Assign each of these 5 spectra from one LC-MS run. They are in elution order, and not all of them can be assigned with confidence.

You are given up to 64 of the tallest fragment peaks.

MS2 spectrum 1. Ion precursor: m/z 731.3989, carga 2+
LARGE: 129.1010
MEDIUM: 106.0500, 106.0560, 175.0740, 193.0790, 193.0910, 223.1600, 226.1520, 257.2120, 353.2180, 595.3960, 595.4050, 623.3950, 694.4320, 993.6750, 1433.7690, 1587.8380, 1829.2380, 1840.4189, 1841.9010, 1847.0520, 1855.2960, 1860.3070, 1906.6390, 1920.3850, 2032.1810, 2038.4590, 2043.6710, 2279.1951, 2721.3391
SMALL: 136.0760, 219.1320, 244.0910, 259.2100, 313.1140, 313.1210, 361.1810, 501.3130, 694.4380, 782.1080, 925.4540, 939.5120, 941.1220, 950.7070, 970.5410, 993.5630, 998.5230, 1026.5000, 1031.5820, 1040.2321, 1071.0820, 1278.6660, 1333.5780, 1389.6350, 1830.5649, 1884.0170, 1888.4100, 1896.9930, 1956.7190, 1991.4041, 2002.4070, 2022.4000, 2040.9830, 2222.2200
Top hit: no peptide assigned

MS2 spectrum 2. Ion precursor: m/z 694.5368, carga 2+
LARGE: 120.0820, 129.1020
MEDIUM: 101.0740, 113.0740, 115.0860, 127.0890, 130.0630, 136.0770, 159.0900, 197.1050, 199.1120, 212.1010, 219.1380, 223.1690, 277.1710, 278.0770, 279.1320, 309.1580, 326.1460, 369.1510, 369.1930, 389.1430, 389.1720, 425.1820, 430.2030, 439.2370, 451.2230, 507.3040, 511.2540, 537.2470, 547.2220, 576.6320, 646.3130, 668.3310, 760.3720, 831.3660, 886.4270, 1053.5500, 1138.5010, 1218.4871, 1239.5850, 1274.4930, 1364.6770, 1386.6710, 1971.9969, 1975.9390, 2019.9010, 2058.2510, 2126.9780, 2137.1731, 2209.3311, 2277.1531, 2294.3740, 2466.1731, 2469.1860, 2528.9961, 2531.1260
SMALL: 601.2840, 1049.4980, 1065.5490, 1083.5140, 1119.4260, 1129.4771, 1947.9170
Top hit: unidentified

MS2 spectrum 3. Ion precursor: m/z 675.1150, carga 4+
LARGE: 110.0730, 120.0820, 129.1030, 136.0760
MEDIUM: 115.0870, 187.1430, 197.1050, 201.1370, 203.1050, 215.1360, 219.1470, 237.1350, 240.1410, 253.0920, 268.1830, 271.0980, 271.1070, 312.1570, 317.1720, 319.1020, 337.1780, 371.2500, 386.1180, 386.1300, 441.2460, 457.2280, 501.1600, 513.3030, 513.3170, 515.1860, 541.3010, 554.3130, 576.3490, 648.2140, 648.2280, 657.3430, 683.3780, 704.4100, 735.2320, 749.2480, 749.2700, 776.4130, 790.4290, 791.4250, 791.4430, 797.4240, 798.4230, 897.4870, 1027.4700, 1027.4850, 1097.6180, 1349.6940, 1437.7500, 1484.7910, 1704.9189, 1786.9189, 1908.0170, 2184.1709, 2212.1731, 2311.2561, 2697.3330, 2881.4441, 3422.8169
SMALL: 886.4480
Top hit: none found

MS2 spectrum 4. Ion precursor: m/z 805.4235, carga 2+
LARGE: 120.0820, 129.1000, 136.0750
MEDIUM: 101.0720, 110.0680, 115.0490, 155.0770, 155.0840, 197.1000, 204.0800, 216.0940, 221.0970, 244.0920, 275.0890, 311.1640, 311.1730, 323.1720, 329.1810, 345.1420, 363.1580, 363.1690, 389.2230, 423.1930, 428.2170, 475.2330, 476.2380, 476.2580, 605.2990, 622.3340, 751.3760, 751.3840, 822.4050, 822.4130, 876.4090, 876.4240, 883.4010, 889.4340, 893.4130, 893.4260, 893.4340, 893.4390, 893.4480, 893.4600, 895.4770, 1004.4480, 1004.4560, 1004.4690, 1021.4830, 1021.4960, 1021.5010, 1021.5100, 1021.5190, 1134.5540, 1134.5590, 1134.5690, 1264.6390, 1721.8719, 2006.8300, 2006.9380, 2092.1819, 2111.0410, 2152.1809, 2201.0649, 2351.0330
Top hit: no reliable match

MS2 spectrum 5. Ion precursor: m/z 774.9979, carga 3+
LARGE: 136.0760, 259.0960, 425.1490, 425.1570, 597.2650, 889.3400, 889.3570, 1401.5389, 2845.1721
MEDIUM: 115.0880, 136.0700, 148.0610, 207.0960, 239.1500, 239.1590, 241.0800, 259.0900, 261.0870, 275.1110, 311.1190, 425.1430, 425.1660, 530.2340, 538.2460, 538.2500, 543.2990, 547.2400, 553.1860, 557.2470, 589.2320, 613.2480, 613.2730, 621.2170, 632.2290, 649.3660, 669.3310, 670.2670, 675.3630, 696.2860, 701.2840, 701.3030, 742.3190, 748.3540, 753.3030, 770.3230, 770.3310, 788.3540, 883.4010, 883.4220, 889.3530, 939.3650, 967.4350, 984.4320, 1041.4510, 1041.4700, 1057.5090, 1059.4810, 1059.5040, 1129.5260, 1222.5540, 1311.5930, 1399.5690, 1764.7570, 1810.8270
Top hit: [Acetyl]-MHNLYSITGYPDPPGTMEEE (0.90)
Share of listed intensity explained: 26%
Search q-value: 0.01
Protein match: C-type lectin domain family 17, member A (CLEC17A, Q6ZS10)
Species: Homo sapiens
Annotated peaks:
y1: 148.0610
y8: 889.3570
b2: 311.1190
b3: 425.1570
b4: 538.2460
b5: 701.3030
b6: 788.3540
b9: 1059.5040
b10: 1222.5540
y2-H2O: 259.0900
b6-H2O: 770.3310
b7-H2O: 883.4220
b9-H2O: 1041.4700
imm Y: 136.0760

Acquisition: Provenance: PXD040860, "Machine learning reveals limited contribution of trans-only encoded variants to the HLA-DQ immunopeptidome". The material is from Homo sapiens. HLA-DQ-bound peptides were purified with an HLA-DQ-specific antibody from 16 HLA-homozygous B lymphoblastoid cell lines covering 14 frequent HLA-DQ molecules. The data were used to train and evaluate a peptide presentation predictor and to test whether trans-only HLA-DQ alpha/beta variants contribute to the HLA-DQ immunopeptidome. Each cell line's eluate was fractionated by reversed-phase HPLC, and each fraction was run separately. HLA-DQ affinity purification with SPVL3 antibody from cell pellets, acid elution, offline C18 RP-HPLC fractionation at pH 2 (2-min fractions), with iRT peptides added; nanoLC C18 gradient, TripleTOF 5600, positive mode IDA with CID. The sample: run type: fraction series; strain: IHW09061; material: HLA-homozygous B lymphoblastoid cells; medium: RPMI with 15% fetal bovine serum and sodium pyruvate; extract: HLA-DQ-bound peptides (SPVL3 antibody affinity eluate); fraction: RP-HPLC fraction 24. These are peptides measured without any protease digest. The peptides were measured on TripleTOF 5600.